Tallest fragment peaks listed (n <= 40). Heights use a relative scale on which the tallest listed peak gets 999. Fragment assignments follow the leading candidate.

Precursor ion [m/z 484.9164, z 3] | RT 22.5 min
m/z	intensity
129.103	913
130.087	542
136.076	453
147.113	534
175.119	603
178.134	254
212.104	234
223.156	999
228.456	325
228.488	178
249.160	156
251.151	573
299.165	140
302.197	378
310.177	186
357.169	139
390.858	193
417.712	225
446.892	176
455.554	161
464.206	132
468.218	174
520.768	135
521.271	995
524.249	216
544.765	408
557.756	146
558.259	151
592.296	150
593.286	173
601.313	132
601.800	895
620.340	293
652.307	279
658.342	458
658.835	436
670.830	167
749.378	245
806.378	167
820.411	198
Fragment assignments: 136.076 (immonium Y); 175.119 (y1); 223.156 (a2); 251.151 (b2); 299.165 (y4^2+); 593.286 (y9-17^2+); 601.800 (y9^2+); 658.342 (y10^2+)
Peptide: HLYLAEEERHR
Assignment confidence: 90%
Mods: none; Calculated monoisotopic mass: 1451.7270 Da; Mass error: +0.3 ppm; Matched intensity: 32%; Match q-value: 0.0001; From protein: Thyroid transcription factor 1-associated protein 26 (CCDC59, Q9P031); Species: Homo sapiens; Residues the ladder does not order: Y3-E7, E8-H10

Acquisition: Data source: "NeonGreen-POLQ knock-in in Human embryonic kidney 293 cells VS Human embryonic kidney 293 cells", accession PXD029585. Sample origin: Homo sapiens. Nuclear extracts (5 mg) immunoprecipitated with mNeonGreen-Trap magnetic agarose beads, on-bead trypsin/LysC digestion, C18 StageTip desalting; label-free nanoLC-MS/MS on Orbitrap Exploris 480. Recorded for this sample: strain: HEK-293T; material: nuclear extract; extract: mNeonGreen-Trap immunoprecipitation. Enzymatic digestion was performed using trypsin. MS instrument: Orbitrap Exploris 480 | fragmentation: HCD.